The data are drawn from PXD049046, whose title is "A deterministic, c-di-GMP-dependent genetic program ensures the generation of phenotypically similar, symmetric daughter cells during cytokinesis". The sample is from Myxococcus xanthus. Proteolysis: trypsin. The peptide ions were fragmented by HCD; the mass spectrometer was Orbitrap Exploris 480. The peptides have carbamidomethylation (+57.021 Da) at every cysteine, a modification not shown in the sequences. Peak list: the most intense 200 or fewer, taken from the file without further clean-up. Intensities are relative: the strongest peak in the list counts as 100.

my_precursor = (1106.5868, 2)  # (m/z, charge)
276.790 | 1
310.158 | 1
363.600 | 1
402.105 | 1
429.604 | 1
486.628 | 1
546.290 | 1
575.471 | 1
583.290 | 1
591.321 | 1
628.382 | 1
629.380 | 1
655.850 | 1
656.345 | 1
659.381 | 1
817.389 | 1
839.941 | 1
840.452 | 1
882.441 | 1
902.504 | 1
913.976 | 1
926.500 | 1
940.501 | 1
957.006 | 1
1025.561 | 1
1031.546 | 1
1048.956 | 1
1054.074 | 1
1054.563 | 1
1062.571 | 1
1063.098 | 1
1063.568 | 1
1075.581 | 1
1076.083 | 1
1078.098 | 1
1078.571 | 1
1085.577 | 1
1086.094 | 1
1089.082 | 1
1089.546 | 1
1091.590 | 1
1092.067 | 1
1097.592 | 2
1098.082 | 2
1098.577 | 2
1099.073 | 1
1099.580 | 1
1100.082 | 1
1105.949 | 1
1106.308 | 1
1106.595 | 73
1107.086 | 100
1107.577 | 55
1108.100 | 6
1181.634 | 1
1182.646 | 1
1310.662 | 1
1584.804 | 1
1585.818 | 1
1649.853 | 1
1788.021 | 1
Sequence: ILSASRPGGARDEGSVLGGVGLGS, probability 90%
Mods: none
Precursor error: -0.8 ppm
Intensity explained: 33%
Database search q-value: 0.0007
Taxon: Myxococcus xanthus
Marked peaks:
- y7, 546.290
- b12^2, 591.321
- b6, 628.382
- b6 M+1, 629.380
- b13^2, 655.850
- b13^2 M+1, 656.345
- y8, 659.381
- b19-NH3^2, 882.441
- y11, 902.504
- b20^2, 940.501
- b22^2, 1025.561
- y12, 1031.546
- b23^2, 1054.074
- parent-H2O^2, 1097.592
- parent-NH3^2, 1098.082
- parent-NH3^2 M+1, 1098.577
- parent-NH3^2 M+2, 1099.073
- parent-NH3^2 M+3, 1099.580
- parent^2, 1106.595
- b12, 1181.634
- b12 M+1, 1182.646
- b13, 1310.662
- y18, 1584.804
- y18 M+1, 1585.818
- b17-NH3, 1649.853